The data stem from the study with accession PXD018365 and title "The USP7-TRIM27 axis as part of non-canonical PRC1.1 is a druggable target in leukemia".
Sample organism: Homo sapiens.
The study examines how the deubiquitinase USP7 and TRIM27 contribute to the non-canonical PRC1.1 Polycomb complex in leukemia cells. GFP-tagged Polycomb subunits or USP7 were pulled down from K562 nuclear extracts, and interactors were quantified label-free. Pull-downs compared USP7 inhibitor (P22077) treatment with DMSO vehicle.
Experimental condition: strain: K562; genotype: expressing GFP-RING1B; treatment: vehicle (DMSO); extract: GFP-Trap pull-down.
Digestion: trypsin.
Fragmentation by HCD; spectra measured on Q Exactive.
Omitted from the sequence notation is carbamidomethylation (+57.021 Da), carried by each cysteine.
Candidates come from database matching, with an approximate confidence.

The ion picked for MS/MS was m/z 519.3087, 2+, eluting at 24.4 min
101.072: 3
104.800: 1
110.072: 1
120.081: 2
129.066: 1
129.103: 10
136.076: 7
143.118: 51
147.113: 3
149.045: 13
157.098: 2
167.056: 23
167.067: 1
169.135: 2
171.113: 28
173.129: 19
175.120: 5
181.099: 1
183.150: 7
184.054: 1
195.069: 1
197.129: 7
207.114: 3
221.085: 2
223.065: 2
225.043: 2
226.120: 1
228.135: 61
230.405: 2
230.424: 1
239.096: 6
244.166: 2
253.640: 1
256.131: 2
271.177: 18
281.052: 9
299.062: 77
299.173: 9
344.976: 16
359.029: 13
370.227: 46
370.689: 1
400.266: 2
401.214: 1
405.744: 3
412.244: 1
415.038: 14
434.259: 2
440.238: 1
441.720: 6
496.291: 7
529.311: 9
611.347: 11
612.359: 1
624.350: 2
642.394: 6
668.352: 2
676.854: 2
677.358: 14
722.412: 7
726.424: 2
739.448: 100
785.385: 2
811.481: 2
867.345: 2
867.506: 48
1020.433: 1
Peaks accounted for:
175.12 y(1)
401.21 y(3)
642.39 y(5)
739.45 y(6)
370.23 y(6)++
405.74 y(7)++
228.14 b(2)
299.17 b(3)
496.29 y(4)-H2O
722.41 y(6)-NH3
101.07 a(1)
271.18 a(3)
Candidate: QVAPKLPER - 0.90
Modified residues: none
Calculated mass: 1036.6029 Da
Mass error: -0.1 ppm
Cleavages seen: 5 of 8
Protein: EF-hand calcium-binding domain-containing protein 11 (EFCAB11, Q9BUY7)
Species: Homo sapiens